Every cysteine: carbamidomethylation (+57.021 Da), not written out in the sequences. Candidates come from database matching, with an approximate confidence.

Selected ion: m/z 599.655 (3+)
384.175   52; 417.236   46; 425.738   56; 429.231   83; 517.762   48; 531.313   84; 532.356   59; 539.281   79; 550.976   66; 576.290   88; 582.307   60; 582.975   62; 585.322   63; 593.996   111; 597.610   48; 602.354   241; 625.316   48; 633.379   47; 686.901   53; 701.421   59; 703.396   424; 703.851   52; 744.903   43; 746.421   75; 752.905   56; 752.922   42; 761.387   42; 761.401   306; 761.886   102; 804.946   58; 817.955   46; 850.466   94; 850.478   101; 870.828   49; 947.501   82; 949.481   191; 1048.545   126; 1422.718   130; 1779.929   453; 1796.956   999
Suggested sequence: FKVKENSNFTAELAAK, 99%
PTMs: none | Neutral mass: 1795.943 Da | Order not shown by the fragments: F1-K2, K4-N6, E12-K16
Ion assignments:
- b7++, 417.236
- y8++, 425.738
- y10-NH3++, 517.762
- y5, 531.313
- b9-NH3++, 539.281
- y6-NH3, 585.322
- y6, 602.354
- b11-NH3++, 625.316
- y7, 703.396
- b6, 746.421
- y14++, 761.401
- y8, 850.466
- b8, 947.501
- y13, 1422.718
- prec, 1796.956

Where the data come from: Species sampled: Chryseobacterium nematophagum. Sample conditions: material: culture supernatant (secreted proteins); genotype: wild type; time: overnight culture; extract: TCA precipitation. The protease used was trypsin. Measured on timsTOF HT.